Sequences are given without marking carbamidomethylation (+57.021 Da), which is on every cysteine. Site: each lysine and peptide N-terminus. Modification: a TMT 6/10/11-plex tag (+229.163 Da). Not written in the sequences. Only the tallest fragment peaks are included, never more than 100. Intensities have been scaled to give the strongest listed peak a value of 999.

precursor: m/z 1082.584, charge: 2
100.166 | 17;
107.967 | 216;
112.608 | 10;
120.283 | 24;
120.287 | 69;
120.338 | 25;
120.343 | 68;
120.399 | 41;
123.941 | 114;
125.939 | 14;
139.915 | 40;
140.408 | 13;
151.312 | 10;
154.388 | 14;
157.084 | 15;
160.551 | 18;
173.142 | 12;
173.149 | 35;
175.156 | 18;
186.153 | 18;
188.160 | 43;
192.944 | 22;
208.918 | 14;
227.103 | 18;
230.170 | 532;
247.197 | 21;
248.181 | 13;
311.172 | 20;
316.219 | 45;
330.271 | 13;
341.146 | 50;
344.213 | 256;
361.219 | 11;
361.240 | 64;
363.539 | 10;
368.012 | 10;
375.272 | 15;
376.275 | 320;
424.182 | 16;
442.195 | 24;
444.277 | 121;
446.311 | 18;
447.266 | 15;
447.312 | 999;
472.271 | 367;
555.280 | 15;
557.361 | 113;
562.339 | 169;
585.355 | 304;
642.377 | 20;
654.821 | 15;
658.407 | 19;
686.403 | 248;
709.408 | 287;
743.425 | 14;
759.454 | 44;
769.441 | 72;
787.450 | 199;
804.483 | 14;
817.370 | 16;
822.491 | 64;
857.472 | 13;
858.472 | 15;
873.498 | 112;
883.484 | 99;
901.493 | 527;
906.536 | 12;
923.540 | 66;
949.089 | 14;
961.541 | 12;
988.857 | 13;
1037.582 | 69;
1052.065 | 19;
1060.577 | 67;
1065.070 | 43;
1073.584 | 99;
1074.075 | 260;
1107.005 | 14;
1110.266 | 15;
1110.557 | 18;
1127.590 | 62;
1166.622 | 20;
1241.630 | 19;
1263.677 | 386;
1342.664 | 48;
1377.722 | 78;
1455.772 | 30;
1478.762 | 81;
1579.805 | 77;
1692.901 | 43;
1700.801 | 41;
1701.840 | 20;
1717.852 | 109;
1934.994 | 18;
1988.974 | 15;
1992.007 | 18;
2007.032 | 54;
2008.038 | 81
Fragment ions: 227.103 (PE internal); 230.170 (whole tag); 316.219 (a1); 341.146 (NPE internal); 344.213 (b1); 376.275 (y1); 442.195 (TNPE internal); 444.277 (a2); 447.312 (y2); 472.271 (b2); 555.280 (PENTI internal); 557.361 (a3); 562.339 (y3); 585.355 (b3); 658.407 (a4); 686.403 (b4); 709.408 (y4); 759.454 (a5); 769.441 (b5-H2O); 787.450 (b5); 804.483 (y5-H2O); 822.491 (y5); 873.498 (a6); 883.484 (b6-H2O); 901.493 (b6); 923.540 (y6); 1037.582 (y7); 1073.584 (parent-H2O^2); 1074.075 (parent-NH3^2); 1110.557 (b8-NH3); 1127.590 (b8); 1166.622 (y8); 1241.630 (b9); 1263.677 (y9); 1377.722 (y10); 1455.772 (b11); 1478.762 (y11); 1579.805 (y12); 1692.901 (y13); 1717.852 (b13)
Sequence: NQLTTNPENTIFDAK
Chance of being right: 0.99
Chemical formula: C89[13C]8H156N22[15N]2O31
Theoretical neutral mass: 2163.1577 Da
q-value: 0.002
Residues the ladder does not order: none

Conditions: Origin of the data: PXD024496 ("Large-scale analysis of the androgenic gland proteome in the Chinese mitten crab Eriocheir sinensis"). The sample under study is from Eriocheir sinensis. Conditions of this sample: material: androgenic gland. Proteins were subjected to digestion with trypsin. Fragmentation: HCD; instrument: Q Exactive HF.